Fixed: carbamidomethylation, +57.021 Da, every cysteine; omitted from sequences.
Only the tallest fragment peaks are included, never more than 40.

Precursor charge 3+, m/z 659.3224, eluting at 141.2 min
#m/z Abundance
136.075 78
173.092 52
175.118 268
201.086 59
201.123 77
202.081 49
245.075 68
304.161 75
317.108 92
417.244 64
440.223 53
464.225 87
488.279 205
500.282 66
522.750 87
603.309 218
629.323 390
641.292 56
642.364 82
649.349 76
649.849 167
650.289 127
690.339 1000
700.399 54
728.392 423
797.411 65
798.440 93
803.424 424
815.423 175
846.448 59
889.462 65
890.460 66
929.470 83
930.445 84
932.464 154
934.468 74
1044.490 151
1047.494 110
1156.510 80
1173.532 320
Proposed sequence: RELTEVSNDEISDAIER
How sure: firm, 99%
Modifications: none
Molecular formula: C80H134N24O34
Precursor mass error: -2.1 ppm
Matched intensity: 79%
Neutral mass: 1974.945 Da
Stretches of unproven order: R1-T4
Peak identities: 175.12 y1, 201.12 internal-IS, 202.08 internal-SN, 245.08 internal-DE, 304.16 y2, 317.11 internal-SND, 417.24 y3, 488.28 y4, 500.28 b4, 522.75 b9^2, 603.31 y5, 629.32 b5, 690.34 y6, 700.40 a6, 728.39 b6, 797.41 b7-H2O, 803.42 y7, 815.42 b7, 929.47 b8, 932.46 y8, 1044.49 b9, 1047.49 y9, 1156.51 b10-NH3, 1173.53 b10

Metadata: Sample details: organism: Synechococcus; treatment: cyanophage infection. Proteins were proteolysed with trypsin. Precursors were fragmented using HCD; instrument: Q Exactive.